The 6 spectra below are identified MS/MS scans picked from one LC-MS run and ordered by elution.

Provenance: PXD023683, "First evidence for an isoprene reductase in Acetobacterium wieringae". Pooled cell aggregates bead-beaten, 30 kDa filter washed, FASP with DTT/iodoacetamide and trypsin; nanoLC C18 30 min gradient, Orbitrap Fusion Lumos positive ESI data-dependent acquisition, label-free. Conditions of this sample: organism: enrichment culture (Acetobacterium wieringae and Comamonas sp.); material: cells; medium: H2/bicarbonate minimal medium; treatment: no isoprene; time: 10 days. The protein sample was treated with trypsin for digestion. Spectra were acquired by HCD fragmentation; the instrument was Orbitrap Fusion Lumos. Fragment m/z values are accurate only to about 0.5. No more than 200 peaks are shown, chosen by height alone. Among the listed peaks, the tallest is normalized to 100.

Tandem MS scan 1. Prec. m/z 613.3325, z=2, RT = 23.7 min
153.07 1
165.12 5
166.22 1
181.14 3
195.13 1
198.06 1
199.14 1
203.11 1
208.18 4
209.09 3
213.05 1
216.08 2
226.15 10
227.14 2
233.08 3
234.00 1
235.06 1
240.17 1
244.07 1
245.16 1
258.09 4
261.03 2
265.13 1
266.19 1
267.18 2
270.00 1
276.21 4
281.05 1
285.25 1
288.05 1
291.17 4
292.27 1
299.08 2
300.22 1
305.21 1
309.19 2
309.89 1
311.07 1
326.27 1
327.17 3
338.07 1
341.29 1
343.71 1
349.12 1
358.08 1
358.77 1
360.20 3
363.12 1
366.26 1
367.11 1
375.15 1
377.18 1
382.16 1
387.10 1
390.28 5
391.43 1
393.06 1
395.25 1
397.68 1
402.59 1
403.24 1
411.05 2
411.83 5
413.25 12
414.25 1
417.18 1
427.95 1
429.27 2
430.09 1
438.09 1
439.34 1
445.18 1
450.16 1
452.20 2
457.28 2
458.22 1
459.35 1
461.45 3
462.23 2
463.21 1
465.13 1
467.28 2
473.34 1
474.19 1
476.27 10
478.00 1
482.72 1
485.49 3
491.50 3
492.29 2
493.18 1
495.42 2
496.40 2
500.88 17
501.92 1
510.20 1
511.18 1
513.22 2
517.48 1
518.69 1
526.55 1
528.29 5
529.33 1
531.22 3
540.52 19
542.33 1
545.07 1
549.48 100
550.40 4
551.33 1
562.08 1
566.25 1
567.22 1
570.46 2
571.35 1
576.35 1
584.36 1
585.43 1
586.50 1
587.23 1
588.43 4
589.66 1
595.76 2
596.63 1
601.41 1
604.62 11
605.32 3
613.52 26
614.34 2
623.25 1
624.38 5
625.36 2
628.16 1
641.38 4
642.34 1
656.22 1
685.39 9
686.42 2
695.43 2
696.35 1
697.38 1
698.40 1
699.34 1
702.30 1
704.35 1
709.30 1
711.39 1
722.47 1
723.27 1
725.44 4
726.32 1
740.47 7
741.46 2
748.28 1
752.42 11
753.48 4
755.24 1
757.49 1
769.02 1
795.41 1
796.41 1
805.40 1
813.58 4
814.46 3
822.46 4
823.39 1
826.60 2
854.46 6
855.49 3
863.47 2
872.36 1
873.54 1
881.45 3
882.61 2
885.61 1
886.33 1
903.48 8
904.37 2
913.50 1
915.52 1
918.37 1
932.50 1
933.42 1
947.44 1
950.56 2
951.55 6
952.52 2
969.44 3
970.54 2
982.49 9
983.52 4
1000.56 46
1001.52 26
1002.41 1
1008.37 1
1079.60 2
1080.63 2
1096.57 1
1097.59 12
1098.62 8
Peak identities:
mz,ion
208.18,b2-18
226.15,b2
258.09,y2-18
276.21,y2
413.25,y3
414.25,y3+i
500.88,y8^2
528.29,y4
529.33,y4+i
540.52,b9^2 or y9-18^2
549.48,y9^2
604.62,precursor-18^2
624.38,y5-17
625.36,y5-17+i
641.38,y5
642.34,y5+i
740.47,y6
741.46,y6+i
813.58,b7
903.48,y7
904.37,y7+i
950.56,b8
982.49,y8-18
1000.56,y8
1001.52,y8+i
1080.63,y9-17
1097.59,y9
1098.62,y9+i
Best match: KPPYVIDHEK (prob. 99%)

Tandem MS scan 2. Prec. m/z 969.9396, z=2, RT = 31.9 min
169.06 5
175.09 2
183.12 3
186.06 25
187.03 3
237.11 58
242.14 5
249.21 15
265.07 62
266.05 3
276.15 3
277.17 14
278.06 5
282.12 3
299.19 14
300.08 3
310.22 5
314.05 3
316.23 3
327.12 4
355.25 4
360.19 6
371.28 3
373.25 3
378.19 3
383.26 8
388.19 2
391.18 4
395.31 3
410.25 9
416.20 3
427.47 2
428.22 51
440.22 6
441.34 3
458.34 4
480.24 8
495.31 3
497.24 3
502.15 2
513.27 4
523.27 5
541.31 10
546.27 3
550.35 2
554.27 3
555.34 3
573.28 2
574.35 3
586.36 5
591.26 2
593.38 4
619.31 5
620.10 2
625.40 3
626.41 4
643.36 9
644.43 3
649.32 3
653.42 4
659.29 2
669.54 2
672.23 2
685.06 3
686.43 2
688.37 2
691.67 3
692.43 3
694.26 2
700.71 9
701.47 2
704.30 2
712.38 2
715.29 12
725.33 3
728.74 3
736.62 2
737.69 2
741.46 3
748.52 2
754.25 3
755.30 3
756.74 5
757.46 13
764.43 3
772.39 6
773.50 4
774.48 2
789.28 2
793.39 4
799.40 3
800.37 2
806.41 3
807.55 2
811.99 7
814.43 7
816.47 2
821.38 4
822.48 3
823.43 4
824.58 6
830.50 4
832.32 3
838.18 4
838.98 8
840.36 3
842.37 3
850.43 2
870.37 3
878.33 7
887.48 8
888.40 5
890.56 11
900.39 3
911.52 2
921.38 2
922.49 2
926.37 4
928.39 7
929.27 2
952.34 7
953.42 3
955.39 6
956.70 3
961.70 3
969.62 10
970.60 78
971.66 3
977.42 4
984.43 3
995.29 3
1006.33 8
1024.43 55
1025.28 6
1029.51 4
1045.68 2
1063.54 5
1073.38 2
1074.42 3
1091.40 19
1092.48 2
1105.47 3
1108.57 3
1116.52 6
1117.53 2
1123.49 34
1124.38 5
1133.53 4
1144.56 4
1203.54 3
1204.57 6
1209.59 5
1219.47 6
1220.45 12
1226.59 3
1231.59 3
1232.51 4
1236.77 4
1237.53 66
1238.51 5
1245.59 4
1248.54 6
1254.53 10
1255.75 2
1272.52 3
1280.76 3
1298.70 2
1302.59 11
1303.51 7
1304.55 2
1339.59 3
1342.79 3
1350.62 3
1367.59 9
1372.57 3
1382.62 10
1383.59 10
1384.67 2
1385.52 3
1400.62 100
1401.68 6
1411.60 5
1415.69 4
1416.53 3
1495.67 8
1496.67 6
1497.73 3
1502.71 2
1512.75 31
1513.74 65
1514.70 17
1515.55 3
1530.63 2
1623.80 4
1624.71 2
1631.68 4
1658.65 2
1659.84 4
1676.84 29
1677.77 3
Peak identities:
mz,ion
169.06,b2-17
186.06,b2
276.15,y2
282.12,b3-17
299.19,b3
410.25,b4-17
480.24,y4
619.31,b6-18
643.36,y5
644.43,y5+i
772.39,y6
806.41,b8-17
823.43,b8
887.48,y7
888.40,y7+i
984.43,y8-18
1116.52,y9
1117.53,y9+i
1231.59,y10
1302.59,y11
1303.51,y11+i
1415.69,y12
1416.53,y12+i
1495.67,y13-17
1496.67,y13-17+i
1512.75,y13
Best match: GQLQPIADNDDEYGFEK (prob. 90%)

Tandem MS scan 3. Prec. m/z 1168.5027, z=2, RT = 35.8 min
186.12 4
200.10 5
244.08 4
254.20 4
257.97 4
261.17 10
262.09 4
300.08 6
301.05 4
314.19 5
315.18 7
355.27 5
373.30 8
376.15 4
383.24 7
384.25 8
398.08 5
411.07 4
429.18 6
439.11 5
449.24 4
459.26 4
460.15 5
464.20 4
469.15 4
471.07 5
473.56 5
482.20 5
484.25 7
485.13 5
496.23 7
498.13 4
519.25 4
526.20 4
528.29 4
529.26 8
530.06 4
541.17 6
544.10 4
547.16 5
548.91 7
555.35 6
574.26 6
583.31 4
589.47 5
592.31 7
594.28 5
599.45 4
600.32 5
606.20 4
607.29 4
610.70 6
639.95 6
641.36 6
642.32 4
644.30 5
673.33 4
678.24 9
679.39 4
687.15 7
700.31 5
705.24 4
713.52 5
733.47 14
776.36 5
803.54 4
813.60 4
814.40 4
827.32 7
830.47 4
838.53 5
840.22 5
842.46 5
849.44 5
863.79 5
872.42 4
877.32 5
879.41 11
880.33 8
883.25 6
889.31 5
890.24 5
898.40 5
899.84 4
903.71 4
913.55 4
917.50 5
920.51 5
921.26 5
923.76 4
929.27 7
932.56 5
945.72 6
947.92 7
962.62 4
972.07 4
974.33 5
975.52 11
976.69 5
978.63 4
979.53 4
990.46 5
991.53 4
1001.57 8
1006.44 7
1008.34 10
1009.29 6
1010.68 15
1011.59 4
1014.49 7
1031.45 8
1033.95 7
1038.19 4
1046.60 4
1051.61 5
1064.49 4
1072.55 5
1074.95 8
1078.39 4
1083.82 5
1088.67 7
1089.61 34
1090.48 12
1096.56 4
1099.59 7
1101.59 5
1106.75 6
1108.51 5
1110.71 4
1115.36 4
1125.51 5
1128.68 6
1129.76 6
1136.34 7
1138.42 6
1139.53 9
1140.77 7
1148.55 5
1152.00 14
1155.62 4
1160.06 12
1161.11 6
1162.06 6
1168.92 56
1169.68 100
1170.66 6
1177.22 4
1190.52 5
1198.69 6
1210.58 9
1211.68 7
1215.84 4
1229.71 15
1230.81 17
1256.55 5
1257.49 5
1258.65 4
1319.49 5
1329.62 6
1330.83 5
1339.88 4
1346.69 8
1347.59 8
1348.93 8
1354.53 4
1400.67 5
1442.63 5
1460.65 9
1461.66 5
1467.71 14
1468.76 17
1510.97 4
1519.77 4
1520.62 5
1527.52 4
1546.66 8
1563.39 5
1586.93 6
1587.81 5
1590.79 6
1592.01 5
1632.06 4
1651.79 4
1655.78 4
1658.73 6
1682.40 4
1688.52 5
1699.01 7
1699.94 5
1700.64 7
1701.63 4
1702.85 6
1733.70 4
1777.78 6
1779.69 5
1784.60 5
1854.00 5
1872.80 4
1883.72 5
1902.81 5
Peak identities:
mz,ion
261.17,y2
411.07,b4-18
429.18,b4
678.24,y6
679.39,y6+i
877.32,b8
920.51,y8
990.46,b9
991.53,b9+i
1138.42,y10
1346.69,y12
1347.59,y12+i
1590.79,y14
1658.73,b15
Best match: GNEQMGEMLHAMSEINESSNK (prob. 85%)

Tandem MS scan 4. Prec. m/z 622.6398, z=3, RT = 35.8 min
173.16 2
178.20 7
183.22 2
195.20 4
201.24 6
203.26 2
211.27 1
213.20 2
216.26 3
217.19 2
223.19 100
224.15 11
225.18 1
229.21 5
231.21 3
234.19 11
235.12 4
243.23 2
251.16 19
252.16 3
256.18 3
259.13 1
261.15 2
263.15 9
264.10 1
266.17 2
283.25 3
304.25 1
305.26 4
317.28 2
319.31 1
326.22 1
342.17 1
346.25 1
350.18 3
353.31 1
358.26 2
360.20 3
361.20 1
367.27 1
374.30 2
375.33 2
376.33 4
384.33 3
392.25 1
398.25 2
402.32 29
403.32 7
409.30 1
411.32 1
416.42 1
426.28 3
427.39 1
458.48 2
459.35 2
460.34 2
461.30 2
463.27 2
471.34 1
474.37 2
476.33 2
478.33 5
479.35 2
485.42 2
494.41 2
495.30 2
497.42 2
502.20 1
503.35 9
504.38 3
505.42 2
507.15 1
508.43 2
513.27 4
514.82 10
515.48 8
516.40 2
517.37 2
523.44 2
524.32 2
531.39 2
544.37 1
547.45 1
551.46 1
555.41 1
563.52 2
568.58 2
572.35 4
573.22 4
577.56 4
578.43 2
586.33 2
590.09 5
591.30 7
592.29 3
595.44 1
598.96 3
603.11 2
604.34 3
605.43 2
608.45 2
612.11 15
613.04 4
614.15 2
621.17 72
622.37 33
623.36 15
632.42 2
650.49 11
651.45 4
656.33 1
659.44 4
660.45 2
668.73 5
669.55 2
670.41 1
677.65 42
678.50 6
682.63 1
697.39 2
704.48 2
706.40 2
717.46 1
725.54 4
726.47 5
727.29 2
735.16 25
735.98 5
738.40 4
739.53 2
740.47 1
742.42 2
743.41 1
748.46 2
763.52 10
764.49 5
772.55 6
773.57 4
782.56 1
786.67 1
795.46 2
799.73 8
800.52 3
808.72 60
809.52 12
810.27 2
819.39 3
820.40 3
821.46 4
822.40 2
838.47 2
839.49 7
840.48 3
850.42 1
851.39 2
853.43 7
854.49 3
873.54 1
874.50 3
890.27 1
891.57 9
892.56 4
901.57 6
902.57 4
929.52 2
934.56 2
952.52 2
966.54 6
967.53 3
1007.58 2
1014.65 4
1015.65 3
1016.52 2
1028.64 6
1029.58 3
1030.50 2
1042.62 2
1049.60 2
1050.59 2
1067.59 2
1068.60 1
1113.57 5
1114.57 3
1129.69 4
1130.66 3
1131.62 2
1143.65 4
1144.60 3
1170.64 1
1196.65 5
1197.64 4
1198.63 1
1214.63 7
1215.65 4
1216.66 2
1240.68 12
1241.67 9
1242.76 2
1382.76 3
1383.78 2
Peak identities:
mz,ion
223.19,a2
234.19,y2
251.16,b2
305.26,y3
384.33,y4-18
402.32,y4
403.32,y4+i
503.35,y5
504.38,y5+i
513.27,b4
514.82,y9^2
572.35,y10^2
612.11,y11-18^2
650.49,y6
651.45,y6+i
677.65,y12^2
735.16,y13^2
763.52,y7
764.49,y7+i
808.72,y14^2
820.40,b7-18
891.57,y8
892.56,y8+i
1028.64,y9
1029.58,y9+i
1143.65,y10
1144.60,y10+i
1240.68,y11
1241.67,y11+i
Best match: SYFDLPDHQIFTPASK (prob. 99%)

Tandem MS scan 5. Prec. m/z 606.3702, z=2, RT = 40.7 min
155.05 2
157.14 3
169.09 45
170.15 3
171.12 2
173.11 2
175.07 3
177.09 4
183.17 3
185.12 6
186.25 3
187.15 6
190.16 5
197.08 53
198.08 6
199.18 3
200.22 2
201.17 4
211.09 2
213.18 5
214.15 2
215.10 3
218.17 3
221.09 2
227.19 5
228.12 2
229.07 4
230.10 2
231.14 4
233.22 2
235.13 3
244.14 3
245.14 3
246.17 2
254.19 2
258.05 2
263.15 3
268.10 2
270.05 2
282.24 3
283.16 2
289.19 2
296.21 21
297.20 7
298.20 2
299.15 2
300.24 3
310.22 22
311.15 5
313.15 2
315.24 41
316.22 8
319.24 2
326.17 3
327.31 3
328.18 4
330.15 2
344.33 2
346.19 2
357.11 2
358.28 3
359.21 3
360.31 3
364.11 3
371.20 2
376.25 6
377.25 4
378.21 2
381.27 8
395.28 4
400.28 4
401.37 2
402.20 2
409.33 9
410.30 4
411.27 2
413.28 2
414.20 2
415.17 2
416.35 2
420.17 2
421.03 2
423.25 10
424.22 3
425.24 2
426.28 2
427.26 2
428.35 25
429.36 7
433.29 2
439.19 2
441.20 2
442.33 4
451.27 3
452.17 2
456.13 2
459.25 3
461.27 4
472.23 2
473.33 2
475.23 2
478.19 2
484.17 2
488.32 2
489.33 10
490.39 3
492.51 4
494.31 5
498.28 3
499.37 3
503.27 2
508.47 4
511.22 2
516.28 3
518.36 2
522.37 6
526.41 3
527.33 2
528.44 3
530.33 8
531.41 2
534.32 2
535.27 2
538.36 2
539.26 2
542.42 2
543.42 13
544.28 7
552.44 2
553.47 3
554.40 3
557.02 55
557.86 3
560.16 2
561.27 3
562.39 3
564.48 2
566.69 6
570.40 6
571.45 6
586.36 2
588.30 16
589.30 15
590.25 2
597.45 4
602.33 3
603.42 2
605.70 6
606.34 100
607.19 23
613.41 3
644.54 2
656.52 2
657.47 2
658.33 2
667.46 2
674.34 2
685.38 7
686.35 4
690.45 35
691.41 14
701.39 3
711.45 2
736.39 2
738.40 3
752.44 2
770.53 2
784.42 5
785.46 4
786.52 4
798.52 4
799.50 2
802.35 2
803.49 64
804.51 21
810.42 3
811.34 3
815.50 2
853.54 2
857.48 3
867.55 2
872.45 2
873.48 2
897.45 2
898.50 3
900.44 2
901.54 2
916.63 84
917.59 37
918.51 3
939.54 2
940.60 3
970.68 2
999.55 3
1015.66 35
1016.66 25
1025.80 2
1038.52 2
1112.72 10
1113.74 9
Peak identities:
mz,ion
169.09,a2
197.08,b2
218.17,y2
296.21,b3
315.24,y3
381.27,a4
409.33,b4
428.35,y4
429.36,y4+i
522.37,b5
543.42,y5
557.02,y10^2
690.45,y6
691.41,y6+i
803.49,y7
804.51,y7+i
916.63,y8
917.59,y8+i
1015.66,y9
1016.66,y9+i
1112.72,y10
Best match: VPVILFDLPAK (prob. 90%)

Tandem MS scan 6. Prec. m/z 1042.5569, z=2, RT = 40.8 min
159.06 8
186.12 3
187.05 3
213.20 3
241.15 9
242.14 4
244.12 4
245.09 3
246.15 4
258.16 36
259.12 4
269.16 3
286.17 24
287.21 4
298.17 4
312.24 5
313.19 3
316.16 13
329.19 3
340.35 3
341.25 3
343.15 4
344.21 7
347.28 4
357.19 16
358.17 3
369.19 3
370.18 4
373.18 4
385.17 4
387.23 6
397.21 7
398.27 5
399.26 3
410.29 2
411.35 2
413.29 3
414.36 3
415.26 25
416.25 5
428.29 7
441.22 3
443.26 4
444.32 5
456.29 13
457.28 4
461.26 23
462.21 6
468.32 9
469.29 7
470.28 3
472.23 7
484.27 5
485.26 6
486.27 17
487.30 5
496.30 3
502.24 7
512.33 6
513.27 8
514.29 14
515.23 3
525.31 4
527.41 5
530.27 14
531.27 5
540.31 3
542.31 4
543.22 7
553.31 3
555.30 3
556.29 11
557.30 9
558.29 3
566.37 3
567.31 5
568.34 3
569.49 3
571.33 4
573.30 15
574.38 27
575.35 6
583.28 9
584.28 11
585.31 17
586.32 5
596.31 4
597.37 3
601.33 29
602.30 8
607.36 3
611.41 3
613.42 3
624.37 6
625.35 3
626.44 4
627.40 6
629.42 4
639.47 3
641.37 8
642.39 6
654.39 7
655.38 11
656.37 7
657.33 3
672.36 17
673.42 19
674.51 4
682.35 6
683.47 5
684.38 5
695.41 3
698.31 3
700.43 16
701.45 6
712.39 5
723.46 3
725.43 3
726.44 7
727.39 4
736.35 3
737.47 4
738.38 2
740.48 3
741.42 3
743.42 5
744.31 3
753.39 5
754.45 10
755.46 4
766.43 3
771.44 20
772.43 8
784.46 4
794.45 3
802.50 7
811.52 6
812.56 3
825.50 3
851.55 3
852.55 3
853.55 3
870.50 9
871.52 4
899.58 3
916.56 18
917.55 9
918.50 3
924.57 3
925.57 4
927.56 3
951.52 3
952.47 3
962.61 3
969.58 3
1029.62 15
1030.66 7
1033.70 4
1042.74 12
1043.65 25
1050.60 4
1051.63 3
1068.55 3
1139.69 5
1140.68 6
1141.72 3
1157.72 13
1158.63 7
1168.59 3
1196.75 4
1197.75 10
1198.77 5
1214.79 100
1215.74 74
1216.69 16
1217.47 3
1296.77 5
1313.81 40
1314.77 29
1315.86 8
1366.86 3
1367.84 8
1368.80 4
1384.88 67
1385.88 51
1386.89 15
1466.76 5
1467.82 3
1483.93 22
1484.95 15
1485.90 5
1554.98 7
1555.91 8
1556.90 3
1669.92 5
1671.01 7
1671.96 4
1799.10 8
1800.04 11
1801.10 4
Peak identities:
mz,ion
246.15,y2
258.16,a2
286.17,b2
347.28,y3
387.23,a3
397.21,b3-18
415.26,b3
416.25,b3+i
444.32,y4-17
461.26,y4
462.21,y4+i
512.33,b4-18
513.27,b4-17
530.27,b4
531.27,b4+i
573.30,a5
574.38,y5
575.35,y5+i
583.28,b5-18
584.28,b5-17
601.33,b5
602.30,b5+i
672.36,a6
673.42,y6
674.51,y6+i
682.35,b6-18
700.43,b6
701.45,b6+i
743.42,a7
753.39,b7-18
754.45,b7-17
755.46,b7-17+i
771.44,b7
772.43,b7+i
802.50,y7
852.55,b8-18
870.50,b8
871.52,b8+i
916.56,y8
917.55,y8+i
927.56,b9
1029.62,y9
1030.66,y9+i
1139.69,y10-18
1157.72,y10
1158.63,y10+i
1168.59,b11
1196.75,y11-18
1197.75,y11-17
1198.77,y11-17+i
1214.79,y11
1215.74,y11+i
1296.77,y12-17
1313.81,y12
1314.77,y12+i
1366.86,y13-18
1367.84,y13-17
1368.80,y13-17+i
1384.88,y13
1385.88,y13+i
1483.93,y14
1484.95,y14+i
1554.98,y15
1555.91,y15+i
1669.92,y16
1671.01,y16+i
1799.10,y17
1800.04,y17+i
Best match: WVEDAVAVGQLNEVINTVK (prob. 99%)